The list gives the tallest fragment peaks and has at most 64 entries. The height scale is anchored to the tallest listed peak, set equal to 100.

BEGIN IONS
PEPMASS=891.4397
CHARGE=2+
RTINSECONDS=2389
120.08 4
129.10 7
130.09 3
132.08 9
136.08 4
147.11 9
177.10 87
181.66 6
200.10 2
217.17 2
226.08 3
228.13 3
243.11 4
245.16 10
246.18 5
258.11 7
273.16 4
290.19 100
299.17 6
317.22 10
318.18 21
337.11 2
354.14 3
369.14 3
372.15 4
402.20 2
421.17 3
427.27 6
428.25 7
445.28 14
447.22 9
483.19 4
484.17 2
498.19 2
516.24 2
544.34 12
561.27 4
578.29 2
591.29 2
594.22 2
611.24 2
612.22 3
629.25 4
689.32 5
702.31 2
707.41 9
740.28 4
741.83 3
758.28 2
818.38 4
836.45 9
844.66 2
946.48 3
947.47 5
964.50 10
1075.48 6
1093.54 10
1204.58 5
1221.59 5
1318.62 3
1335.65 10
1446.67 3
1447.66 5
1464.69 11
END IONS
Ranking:
* [Carbamidomethyl]-FLENQEQEYVQAVK	favoured
Explained peaks: Imm-F (120.08), y1-H2O (129.10), y1-NH3 (130.09), Imm-Y (136.08), y1 (147.11), a1 (177.10), QA internal (200.10), VQ internal (228.13), NQ internal (243.11), y2 (246.18), QE internal (258.11), a2 (290.19), VQA internal (299.17), y3 (317.22), b2 (318.18), ENQ-H2O internal (354.14), ENQ internal (372.15), QEY internal (421.17), y4-H2O (427.27), y4-NH3 (428.25), y4 (445.28), b3 (447.22), y5 (544.34), b4 (561.27), b5 (689.32), y6 (707.41), b6 (818.38), y7 (836.45), y8-H2O (946.48), y8-NH3 (947.47), y8 (964.50), b8 (1075.48), y9 (1093.54), y10-NH3 (1204.58), y10 (1221.59), y11-NH3 (1318.62), y11 (1335.65), y12-H2O (1446.67), b11-H2O (1447.66), y12 (1464.69)

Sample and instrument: Origin (species): Mus musculus. Experimental condition: material: keratinocytes; genotype: Cre-inducible TurboID-MAP3K1 transgenic. Digestion was done with trypsin. Mass spectrometer Orbitrap Eclipse, fragmentation HCD.